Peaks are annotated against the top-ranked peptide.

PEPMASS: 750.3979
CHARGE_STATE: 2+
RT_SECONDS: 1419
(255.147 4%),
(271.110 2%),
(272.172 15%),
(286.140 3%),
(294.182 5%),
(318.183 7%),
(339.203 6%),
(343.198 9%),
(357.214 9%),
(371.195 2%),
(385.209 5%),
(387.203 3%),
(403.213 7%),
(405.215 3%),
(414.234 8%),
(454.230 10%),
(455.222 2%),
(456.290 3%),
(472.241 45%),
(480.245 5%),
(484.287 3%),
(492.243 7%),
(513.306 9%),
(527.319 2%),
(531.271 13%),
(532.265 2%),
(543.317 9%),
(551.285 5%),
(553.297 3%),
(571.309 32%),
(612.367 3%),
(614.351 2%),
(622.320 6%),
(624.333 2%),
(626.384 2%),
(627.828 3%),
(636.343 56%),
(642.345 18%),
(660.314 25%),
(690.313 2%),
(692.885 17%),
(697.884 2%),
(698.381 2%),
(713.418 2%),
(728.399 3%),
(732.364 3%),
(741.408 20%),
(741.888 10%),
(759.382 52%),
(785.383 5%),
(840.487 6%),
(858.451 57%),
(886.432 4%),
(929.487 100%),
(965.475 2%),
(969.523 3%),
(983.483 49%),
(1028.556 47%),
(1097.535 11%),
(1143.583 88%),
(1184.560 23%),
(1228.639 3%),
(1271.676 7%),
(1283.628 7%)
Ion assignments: y(2) +PR (272.172); y(3) +M (403.213); y(4) +Q (531.271); y(5) +E (660.314); y(6) +V (759.382); y(7) +V (858.451); y(8) +A (929.487); y(9) +V (1028.556); y(10) +D (1143.583); y(11) +K (1271.676); y(11)++ (636.343); y(12)++ +L (692.885); b(3) +DLK (357.214); b(4) +D (472.241); b(5) +V (571.309); b(6) +A (642.345); b(7) +V (741.408); b(8) +V (840.487); b(9) +E (969.523); y(2)-NH3 (255.147); y(11)-NH3++ (627.828); b(3)-H2O (339.203); b(4)-H2O (454.230); b(5)-H2O (553.297); b(6)-H2O (624.333); a(5) (543.317); a(6) (614.351); a(7) (713.418); parent-NH3++ (741.888); int. DVA (286.140); int. KDV (343.198); int. DVAV (385.209); int. KDVA (414.234)
Peptide: DLKDVAVVEQMPR, probability 0.99
Modifications: none
Error: -0.1 ppm
Backbone bonds with an ion: 11 of 12
Species: Myxococcus xanthus

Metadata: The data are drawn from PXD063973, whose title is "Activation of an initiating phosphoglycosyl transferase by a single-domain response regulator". Taxonomy: Myxococcus xanthus DK 1622. Sample details: strain: DK1622 background; material: cells. Proteins were cut into peptides with trypsin. Acquisition: HCD on Orbitrap Exploris 480.